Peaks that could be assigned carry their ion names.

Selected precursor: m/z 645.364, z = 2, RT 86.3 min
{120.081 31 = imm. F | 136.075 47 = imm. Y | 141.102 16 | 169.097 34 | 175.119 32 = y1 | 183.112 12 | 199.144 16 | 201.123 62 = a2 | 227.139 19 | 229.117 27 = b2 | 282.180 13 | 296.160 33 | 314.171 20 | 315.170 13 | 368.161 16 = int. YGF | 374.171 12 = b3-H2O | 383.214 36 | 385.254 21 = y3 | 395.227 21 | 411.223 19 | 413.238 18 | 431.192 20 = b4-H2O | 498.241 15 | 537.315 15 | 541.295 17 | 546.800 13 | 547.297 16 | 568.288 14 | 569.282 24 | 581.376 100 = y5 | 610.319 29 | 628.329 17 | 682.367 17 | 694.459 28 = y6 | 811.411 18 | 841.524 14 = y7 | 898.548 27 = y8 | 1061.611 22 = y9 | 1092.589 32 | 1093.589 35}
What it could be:
1. EVYGFLPVPLR, probability 99%
Elemental formula: C63H96N14O15 | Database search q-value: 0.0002 | Taxon: Mus musculus | Measured neutral mass: 1288.713 Da

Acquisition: Organism of origin: Mus musculus. The digest was prepared with trypsin. Fragmented using HCD.